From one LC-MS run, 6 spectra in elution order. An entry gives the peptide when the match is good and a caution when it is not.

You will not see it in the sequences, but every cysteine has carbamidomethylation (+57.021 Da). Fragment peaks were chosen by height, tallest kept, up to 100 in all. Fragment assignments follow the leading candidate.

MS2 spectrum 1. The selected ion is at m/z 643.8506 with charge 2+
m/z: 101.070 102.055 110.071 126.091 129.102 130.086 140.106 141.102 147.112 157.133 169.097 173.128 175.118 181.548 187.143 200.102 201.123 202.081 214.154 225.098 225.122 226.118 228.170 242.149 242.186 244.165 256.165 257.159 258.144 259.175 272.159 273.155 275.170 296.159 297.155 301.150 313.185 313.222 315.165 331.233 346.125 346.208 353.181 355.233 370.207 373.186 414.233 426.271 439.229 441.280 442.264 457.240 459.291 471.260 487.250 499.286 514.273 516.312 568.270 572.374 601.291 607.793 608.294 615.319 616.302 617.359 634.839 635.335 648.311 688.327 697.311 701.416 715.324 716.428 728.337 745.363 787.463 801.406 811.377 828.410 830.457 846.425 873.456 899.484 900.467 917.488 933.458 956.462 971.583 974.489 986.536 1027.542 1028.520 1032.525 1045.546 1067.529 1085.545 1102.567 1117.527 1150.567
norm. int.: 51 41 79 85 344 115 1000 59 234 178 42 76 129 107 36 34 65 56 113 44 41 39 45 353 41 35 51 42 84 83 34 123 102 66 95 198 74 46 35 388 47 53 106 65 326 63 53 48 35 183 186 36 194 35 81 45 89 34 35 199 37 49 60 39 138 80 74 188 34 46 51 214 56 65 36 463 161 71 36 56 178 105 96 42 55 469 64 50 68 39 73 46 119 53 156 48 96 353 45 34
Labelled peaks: 147.112 [y1 +K], 331.233 [y2 +K(prop)], 459.291 [y3 +Q], 572.374 [y4 +I], 701.416 [y5 +E], 830.457 [y6 +E], 917.488 [y7 +S], 1045.546 [y8 +Q], 1102.567 [y9 +G], 242.149 [b2 +K(prop)G], 370.207 [b3 +Q], 457.240 [b4 +S], 715.324 [b6 +EE], 828.410 [b7 +I], 956.462 [b8 +Q], 129.102 [y1-18], 130.086 [y1-17], 313.222 [y2-18], 441.280 [y3-18], 442.264 [y3-17], 899.484 [y7-18], 900.467 [y7-17], 1027.542 [y8-18], 1028.520 [y8-17], 514.273 [y8-18^2], 1085.545 [y9-17], 225.122 [b2-17], 353.181 [b3-17], 439.229 [b4-18], 568.270 [b5-18], 697.311 [b6-18], 811.377 [b7-17], 157.133 [a1], 214.154 [a2], 634.839 [precursor-18^2], 635.335 [precursor-17^2], 313.185 [int. QK(prop)], 346.125 [int. SEE], 426.271 [int. IQK(prop)], 101.070 [Q immonium], 102.055 [E immonium]
Assignment: K(prop)GQSEEIQK(prop)K
Estimated confidence: 50%
Alternatives: (prop)-KGQSEEIQK(prop)K (35%)

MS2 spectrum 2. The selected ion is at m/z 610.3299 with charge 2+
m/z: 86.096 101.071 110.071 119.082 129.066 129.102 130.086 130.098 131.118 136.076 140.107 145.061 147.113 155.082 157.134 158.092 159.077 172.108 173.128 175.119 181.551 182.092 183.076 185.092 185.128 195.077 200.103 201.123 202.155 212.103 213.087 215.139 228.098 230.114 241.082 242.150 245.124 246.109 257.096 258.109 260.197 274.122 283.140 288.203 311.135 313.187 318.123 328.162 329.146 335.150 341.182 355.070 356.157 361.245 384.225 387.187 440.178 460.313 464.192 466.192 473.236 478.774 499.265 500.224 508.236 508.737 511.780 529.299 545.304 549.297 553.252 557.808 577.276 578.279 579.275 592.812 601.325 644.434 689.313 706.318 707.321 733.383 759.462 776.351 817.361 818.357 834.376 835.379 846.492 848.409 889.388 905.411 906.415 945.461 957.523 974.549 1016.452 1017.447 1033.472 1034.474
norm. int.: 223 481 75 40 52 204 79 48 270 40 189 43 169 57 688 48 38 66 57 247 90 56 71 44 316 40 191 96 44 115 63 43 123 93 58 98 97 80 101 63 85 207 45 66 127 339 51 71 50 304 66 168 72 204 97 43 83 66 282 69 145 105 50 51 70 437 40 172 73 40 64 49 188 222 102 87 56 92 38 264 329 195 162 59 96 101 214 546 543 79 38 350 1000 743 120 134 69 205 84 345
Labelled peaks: 147.113 [y1 +K], 260.197 [y2 +L], 361.245 [y3 +T], 460.313 [y4 +V], 644.434 [y5 +K(prop)], 759.462 [y6 +D], 846.492 [y7 +S], 974.549 [y8 +Q], 145.061 [b2 +SG], 246.109 [b3 +T], 129.102 [y1-18], 130.086 [y1-17], 957.523 [y8-17], 478.774 [y8-18^2], 529.299 [y9-18^2], 557.808 [y10-18^2], 228.098 [b3-18], 356.157 [b4-18], 601.325 [precursor-18^2], 86.096 [L/I immonium], 101.071 [Q immonium]
Assignment: SGTQSDK(prop)VTLK
Estimated confidence: 90%
Alternatives: -

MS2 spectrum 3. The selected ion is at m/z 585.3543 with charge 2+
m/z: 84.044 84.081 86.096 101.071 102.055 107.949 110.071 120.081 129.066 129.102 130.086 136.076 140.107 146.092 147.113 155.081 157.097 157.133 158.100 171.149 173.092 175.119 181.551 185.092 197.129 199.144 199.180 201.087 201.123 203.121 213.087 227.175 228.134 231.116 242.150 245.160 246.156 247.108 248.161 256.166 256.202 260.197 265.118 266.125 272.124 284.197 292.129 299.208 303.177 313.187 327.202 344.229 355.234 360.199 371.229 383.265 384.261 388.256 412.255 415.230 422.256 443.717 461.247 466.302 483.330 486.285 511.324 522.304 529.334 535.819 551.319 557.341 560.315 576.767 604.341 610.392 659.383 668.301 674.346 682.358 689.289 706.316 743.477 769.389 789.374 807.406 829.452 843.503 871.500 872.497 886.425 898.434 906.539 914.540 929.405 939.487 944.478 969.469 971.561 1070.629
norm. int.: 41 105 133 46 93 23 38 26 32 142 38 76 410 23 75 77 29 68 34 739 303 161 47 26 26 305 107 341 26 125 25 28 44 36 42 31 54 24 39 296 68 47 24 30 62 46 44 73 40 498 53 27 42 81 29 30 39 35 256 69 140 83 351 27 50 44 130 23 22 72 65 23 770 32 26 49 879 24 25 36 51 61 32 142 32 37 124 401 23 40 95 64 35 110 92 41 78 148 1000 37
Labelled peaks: 175.119 [y1 +R], 246.156 [y2 +A], 360.199 [y3 +N], 461.247 [y4 +T], 560.315 [y5 +V], 659.383 [y6 +V], 843.503 [y7 +K(prop)], 422.256 [y7^2], 914.540 [y8 +A], 971.561 [y9 +G], 486.285 [y9^2], 1070.629 [y10 +V], 535.819 [y10^2], 199.144 [b2 +VV], 256.166 [b3 +G], 327.202 [b4 +A], 511.324 [b5 +K(prop)], 610.392 [b6 +V], 355.234 [b7^2 +V], 906.539 [b9-18], 171.149 [a2], 299.208 [a4], 483.330 [a5], 101.071 [int. GA-28], 129.066 [int. GA], 129.102 [int. VG-28], 157.097 [int. VG], 201.123 [int. VT], 228.134 [int. VGA], 256.202 [int. K(prop)V-28], 284.197 [int. K(prop)V], 313.187 [int. GAK(prop)], 383.265 [int. K(prop)VV], 412.255 [int. VGAK(prop)]
Assignment: VVGAK(prop)VVTNAR
Estimated confidence: 90%
Alternatives: -

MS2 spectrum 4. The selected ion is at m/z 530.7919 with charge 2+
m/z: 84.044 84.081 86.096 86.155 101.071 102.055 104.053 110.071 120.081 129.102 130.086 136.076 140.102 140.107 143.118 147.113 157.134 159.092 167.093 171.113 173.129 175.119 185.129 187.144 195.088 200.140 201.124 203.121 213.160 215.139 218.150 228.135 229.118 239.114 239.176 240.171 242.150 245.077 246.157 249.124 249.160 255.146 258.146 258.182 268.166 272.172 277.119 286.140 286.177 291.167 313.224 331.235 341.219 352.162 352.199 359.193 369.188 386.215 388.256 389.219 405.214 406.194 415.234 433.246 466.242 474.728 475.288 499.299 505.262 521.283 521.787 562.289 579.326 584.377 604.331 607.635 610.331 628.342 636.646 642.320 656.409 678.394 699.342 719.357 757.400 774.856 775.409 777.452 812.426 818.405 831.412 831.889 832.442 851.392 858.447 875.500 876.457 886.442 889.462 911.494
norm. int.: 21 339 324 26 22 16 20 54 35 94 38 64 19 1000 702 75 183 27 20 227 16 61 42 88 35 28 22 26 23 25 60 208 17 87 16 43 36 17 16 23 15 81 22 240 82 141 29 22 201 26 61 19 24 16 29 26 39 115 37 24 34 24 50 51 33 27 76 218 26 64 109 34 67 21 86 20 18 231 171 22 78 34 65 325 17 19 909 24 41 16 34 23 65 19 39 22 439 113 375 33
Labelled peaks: 175.119 [y1 +R], 272.172 [y2 +P], 386.215 [y3 +N], 499.299 [y4 +I], 628.342 [y5 +E], 775.409 [y6 +F], 876.457 [y7 +T], 286.177 [b2 +K(prop)T], 433.246 [b3 +F], 562.289 [b4 +E], 255.146 [y2-17], 369.188 [y3-17], 610.331 [y5-18], 757.400 [y6-18], 858.447 [y7-18], 268.166 [b2-18], 415.234 [b3-18], 157.134 [a1], 258.182 [a2], 521.787 [precursor-18^2], 84.044 [E-18 immonium], 86.096 [L/I immonium], 102.055 [E immonium], 120.081 [F immonium]
Assignment: K(prop)TFEINPR
Estimated confidence: 85%
Alternatives: -

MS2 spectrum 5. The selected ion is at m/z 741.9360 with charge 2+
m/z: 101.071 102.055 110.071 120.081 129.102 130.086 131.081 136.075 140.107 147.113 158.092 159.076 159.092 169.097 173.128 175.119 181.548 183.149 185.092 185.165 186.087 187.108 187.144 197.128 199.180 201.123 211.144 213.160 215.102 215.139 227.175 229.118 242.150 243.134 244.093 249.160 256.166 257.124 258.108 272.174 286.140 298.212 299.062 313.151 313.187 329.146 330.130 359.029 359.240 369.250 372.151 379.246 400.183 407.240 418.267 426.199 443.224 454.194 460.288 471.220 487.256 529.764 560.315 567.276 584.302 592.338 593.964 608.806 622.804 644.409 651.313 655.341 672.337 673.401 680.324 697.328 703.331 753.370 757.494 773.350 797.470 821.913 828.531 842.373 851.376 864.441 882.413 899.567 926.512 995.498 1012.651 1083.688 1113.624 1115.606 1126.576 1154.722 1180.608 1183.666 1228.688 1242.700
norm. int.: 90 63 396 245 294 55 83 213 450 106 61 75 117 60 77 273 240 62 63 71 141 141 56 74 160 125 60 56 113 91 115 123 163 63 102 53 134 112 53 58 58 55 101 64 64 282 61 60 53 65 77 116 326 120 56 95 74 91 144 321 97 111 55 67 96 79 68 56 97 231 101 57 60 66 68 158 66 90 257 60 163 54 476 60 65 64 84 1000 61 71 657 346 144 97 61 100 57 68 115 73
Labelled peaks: 175.119 [y1 +R], 359.240 [y2 +K(prop)], 460.288 [y3 +T], 644.409 [y4 +K(prop)], 757.494 [y5 +I], 828.531 [y6 +A], 899.567 [y7 +A], 1012.651 [y8 +I], 1083.688 [y9 +A], 1154.722 [y10 +A], 215.102 [b2 +DV], 329.146 [b3 +N], 400.183 [b4 +A], 471.220 [b5 +A], 584.302 [b6 +I], 655.341 [b7 +A], 158.092 [y1-17], 454.194 [b5-17], 567.276 [b6-17], 187.108 [a2], 443.224 [a5], 256.166 [int. AAI], 257.124 [int. NAA], 369.250 [int. AIK(prop)]
Assignment: DVNAAIAAIK(prop)TK(prop)R
Estimated confidence: 90%
Alternatives: -

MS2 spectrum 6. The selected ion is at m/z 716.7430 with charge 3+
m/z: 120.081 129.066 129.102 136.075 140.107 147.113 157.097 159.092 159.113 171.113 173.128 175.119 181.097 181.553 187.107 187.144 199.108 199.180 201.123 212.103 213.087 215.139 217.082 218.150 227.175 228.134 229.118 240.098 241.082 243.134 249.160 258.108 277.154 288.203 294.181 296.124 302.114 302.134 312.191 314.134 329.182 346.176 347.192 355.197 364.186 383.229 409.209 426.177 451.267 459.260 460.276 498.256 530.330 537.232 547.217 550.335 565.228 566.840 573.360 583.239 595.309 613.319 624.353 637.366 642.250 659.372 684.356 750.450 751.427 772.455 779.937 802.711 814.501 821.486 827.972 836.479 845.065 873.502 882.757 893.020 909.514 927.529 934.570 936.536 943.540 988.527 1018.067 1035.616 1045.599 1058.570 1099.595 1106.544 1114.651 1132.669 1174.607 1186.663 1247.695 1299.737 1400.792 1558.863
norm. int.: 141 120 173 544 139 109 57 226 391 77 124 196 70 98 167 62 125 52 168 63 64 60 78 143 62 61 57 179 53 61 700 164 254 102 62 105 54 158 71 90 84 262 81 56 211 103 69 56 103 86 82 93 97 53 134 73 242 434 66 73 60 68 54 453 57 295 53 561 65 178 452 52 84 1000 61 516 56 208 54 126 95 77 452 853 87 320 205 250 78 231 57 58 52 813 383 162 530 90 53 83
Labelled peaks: 147.113 [y1 +K], 218.150 [y2 +A], 347.192 [y3 +E], 460.276 [y4 +L], 573.360 [y5 +L], 814.501 [y7 +GK(prop)], 943.540 [y8 +E], 1058.570 [y9 +D], 1186.663 [y10 +K], 1400.792 [y12 +TL], 751.427 [y13^2 +T], 1558.863 [y14 +G], 779.937 [y14^2], 836.479 [y15^2 +L], 893.020 [y16^2 +I], 936.536 [y17^2 +S], 1018.067 [y18^2 +Y], 277.154 [b2 +LY], 364.186 [b3 +S], 129.102 [y1-18], 201.123 [y2-17], 329.182 [y3-18], 827.972 [y15-17^2], 927.529 [y17-18^2], 346.176 [b3-18], 459.260 [b4-18], 249.160 [a2], 136.075 [Y immonium]
Assignment: LYSILGTTLKDEGK(prop)LLEAK
Estimated confidence: 90%
Alternatives: -

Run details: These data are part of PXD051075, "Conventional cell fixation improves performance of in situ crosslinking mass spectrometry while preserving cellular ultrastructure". Organisms in this study: Escherichia coli and Homo sapiens. Sample details: strain: A549; material: cells; treatment: 4% formaldehyde fixation; dose: 1 mM labeling reagent; time: 30 min labeling; medium: Ham's F-12K with 10% FBS. Enzyme: trypsin. The instrument was Orbitrap Eclipse, and the fragmentation method was HCD.